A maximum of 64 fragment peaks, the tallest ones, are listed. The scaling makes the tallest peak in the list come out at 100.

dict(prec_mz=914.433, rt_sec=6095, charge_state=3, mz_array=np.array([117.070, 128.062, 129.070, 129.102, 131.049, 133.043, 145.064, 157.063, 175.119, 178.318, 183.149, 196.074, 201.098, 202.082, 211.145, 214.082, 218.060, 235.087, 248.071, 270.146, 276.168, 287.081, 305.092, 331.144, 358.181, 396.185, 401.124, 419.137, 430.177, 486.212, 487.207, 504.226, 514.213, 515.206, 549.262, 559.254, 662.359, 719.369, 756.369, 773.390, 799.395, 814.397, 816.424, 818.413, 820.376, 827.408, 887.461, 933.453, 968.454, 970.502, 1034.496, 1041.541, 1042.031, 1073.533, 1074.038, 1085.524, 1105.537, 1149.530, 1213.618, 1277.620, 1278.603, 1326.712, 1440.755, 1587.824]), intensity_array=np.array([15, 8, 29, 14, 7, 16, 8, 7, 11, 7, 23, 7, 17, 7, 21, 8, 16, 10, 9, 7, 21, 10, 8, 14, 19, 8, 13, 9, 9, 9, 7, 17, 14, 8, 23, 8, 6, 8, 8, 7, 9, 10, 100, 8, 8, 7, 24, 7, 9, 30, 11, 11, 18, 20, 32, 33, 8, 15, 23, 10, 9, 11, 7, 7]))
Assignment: GGSC(cam)GLPLM(ox)NSFNLKDM(ox)APGLGSETR (confidence 0.99)
Molecular formula: C113H185N33O40S3
Matched intensity: 59%
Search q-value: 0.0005
Taxon: Homo sapiens
Neutral mass: 2740.277 Da
Order taken from the database: G1-S3, C4-G5, P7-L14, G22-E24
Marked peaks: 816.42 -> y8 | 1085.52 -> y11-CH4SO | 1074.04 -> y20-CH4SO++ M+1 | 970.50 -> y10-CH4SO | 887.46 -> y9 | 549.26 -> y5 | 1213.62 -> y12-CH4SO | 276.17 -> y2 | 1073.53 -> y20-CH4SO++ | 358.18 -> internal PLM(ox) | 133.04 -> immonium C(cam) | 1149.53 -> y11 | 514.21 -> b6-H2O | 331.14 -> internal C(cam)GL | 401.12 -> b5-H2O | 175.12 -> y1 | 1034.50 -> y10 | 1326.71 -> y13-CH4SO | 1277.62 -> y12 | 287.08 -> internal GSC(cam)-H2O | 419.14 -> b5 | 799.40 -> y8-NH3 | 305.09 -> internal GSC(cam) | 1105.54 -> y20++ | 559.25 -> internal PLM(ox)NS | 719.37 -> y7 | 1440.76 -> y14-CH4SO | 202.08 -> b3 | 1587.82 -> y15-CH4SO | 662.36 -> y6

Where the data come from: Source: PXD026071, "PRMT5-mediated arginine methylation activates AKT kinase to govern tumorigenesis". Sample organism: Homo sapiens. Conditions of this sample: strain: HEK293T; material: cells; genotype: HA-AKT1 overexpression; time: 48 h post transfection; extract: HA immunoprecipitation, AKT1 gel band. Digestion of the proteins employed trypsin. The spectra come from Orbitrap Fusion Lumos, and fragmentation was by HCD.